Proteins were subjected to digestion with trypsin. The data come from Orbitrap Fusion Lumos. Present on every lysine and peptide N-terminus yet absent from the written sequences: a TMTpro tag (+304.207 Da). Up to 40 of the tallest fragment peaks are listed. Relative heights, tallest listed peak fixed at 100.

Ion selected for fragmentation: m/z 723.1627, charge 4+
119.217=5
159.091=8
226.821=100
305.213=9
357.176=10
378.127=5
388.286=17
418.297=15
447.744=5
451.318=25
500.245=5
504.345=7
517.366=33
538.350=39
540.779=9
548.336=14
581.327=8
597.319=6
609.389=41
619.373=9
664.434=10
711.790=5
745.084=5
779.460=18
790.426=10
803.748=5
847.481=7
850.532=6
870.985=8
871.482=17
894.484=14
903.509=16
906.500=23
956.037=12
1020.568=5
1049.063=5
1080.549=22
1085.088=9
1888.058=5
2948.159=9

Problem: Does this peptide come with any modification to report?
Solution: The answer is no.

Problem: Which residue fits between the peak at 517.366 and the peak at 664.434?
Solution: Delta = 147.068; match: phenylalanine (F) (residue mass 147.068).

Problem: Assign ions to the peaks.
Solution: 451.318 y1 +K | 538.350 y2 +S | 609.389 y3 +A | 850.532 y6 +GAL | 418.297 b1 +I | 517.366 b2 +V | 664.434 b3 +F | 779.460 b4 +D | 894.484 b5 +D | 1080.549 b7 +AD | 870.985 b10²⁺ +LDK | 906.500 b11²⁺ +A | 956.037 b12²⁺ +V | 1049.063 b14²⁺ +EG | 357.176 int. AVEG | 378.127 int. FDD | 504.345 int. KA | 548.336 int. DK | 619.373 int. DKA | 305.213 tag ion

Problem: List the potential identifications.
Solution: {"IVFDDADLDKAVEGALASK": "99%"}

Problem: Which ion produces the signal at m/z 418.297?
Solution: m/z 418.297, ion b1, the first residue (I), charge 1+.

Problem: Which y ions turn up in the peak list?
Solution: y1, y2, y3 and y6.